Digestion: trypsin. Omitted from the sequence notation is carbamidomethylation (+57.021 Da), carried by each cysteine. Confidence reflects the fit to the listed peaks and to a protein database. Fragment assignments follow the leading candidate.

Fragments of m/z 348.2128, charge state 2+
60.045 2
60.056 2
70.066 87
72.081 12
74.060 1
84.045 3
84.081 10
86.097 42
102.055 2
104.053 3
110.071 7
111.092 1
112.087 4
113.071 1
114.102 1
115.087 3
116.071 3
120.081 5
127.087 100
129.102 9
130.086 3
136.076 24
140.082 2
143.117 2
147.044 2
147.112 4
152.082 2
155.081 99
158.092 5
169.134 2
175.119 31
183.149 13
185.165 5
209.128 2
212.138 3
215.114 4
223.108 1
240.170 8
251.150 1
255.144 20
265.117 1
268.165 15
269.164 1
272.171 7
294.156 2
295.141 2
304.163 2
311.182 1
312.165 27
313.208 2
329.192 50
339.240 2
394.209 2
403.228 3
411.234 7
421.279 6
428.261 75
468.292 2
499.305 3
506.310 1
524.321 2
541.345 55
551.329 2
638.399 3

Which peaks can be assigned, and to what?
y1 (175.119), y2 (272.171), y3 (329.192), y4 (428.261), y5 (541.345), y6 (638.399), b2 (155.081), b3 (268.165), y1-NH3 (158.092), y2-NH3 (255.144), y3-H2O (311.182), y3-NH3 (312.165), y4-NH3 (411.234), y5-NH3 (524.321), a2 (127.087), a3 (240.170), immonium P (70.066), immonium V (72.081), immonium L/I (86.097), immonium R-NH3 (112.087)

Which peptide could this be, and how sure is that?
#1 GPLVGPR - 99%

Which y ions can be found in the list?
y1, y2, y3, y4, y5 and y6.

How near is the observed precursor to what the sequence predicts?
Error in ppm: -2.2 (calculated m/z 348.2136).

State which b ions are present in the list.
b2 and b3.

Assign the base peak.
The ion a2 gives the peak at m/z 127.087; it corresponds to the first 2 residues (GP), charge 1+, minus CO.